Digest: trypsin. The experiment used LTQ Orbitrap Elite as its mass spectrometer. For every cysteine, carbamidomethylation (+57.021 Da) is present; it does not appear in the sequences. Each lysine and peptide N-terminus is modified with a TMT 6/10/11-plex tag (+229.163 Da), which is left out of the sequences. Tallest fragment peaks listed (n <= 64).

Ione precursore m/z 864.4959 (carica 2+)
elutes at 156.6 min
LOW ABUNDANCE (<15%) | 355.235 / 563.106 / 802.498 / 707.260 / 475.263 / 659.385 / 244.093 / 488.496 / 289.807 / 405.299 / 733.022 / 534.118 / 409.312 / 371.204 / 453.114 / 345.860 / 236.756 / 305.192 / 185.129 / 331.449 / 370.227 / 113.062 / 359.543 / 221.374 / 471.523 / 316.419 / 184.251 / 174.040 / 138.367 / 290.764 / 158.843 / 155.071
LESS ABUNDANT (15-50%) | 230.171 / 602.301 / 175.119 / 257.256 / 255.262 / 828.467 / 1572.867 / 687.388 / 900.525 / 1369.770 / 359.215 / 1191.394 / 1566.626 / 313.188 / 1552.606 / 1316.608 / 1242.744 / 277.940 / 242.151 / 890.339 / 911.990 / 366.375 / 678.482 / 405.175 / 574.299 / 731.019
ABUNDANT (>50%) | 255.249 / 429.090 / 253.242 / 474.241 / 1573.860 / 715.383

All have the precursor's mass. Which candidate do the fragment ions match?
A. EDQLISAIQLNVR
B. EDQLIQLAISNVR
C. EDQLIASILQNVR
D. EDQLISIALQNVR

Option B. Count of matched b and y ions: 8 for A, 10 for B, 8 for C and 8 for D.

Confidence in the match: 99%
Interpreted peaks: 175.12 (y1) | 475.26 (y4) | 659.39 (y6) | 900.53 (y8) | 1369.77 (y12) | 359.22 (b1) | 474.24 (b2) | 602.30 (b3) | 715.38 (b4) | 828.47 (b5) | 371.20 (y3-NH3) | 574.30 (a3) | 687.39 (a4) | 313.19 (internal QLA) | 355.24 (internal QLI) | 230.17 (tag ion)